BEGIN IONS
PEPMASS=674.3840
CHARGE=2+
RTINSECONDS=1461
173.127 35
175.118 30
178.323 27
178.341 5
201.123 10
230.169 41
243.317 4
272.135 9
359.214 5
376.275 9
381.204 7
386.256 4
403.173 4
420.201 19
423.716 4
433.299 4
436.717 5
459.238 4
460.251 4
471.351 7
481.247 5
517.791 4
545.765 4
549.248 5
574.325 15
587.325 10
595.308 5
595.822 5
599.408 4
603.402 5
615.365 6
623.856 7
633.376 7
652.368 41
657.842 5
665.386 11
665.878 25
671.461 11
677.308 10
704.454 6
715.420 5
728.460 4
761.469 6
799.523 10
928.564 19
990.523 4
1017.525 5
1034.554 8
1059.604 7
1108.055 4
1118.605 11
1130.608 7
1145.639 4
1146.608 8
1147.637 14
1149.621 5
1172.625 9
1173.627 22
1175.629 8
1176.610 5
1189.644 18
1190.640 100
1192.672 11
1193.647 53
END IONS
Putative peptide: TVLK(tmt)QEMNR
Confidence in the match: 0.99
Modified residues: a TMT 6/10/11-plex tag on K4
Calculated mass: 1346.7543 Da
Precursor mass error: -0.6 ppm
Share of listed intensity explained: 45%
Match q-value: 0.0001
Taxon: Homo sapiens
Precursor neutral mass: 1346.753 Da
Labelled peaks:
230.17: whole tag
173.13: a2
175.12: y1
665.88: precursor-NH3++
1173.63: b8
928.56: b6
420.20: y3
574.33: y7++
1147.64: y7
671.46: b4
665.39: precursor-H2O++
677.31: y5
799.52: b5
587.33: b8++
201.12: b2
272.14: y2-NH3
1034.55: y6
1130.61: y7-NH3
1059.60: b7
623.86: y8++
615.37: K(tmt)QE internal
1017.53: y6-NH3
549.25: y4
517.79: y6++
403.17: y3-NH3
599.41: LK(tmt)Q internal

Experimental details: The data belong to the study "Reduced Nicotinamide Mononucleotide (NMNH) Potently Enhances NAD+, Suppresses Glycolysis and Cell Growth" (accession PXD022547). Sample organism: Homo sapiens. Recorded for this sample: material: cultured cells. Proteins were subjected to digestion with trypsin. Peptides were fragmented with HCD and the spectra were recorded on Orbitrap Fusion Lumos.